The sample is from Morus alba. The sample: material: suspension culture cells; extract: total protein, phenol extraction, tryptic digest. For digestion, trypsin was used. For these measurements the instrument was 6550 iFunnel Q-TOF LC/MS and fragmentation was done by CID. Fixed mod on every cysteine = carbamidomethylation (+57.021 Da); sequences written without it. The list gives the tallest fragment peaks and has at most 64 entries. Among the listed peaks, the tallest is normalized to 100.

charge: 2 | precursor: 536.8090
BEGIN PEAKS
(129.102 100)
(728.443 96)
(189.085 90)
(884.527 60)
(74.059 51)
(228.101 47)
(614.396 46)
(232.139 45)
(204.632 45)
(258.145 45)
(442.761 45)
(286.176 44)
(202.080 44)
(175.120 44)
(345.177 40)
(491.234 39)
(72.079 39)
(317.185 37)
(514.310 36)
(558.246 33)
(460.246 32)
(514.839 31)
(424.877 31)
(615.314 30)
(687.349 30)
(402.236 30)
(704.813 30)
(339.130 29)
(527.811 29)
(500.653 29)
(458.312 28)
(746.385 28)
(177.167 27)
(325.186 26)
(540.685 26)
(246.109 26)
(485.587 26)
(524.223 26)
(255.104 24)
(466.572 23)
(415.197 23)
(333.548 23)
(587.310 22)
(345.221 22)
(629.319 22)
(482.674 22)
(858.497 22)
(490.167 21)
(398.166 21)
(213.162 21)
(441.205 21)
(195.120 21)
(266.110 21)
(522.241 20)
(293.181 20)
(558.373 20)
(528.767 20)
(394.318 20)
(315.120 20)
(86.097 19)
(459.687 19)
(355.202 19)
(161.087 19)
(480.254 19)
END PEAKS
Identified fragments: 175.120 (y1 +R), 232.139 (y2 +G), 345.221 (y3 +I), 458.312 (y4 +L), 614.396 (y6 +GV), 728.443 (y7 +N), 884.527 (y9 +GV), 442.761 (y9++), 189.085 (b2 +TS), 246.109 (b3 +G), 345.177 (b4 +V), 615.314 (b7 +NGV), 228.101 (b3-H2O), 441.205 (b5-H2O), 74.059 (a1), 587.310 (a7), 527.811 (p-H2O++), 72.079 (Imm-V), 86.097 (Imm-L/I)
Rank 1: TSGVNGVLIGR 0.99
Calculated mass: 1071.6037 Da
Bond coverage: 8 of 10
Protein: MPN domain-containing protein (L484_014870, W9S237)
Order not shown by the fragments: T1-S2, G6-V7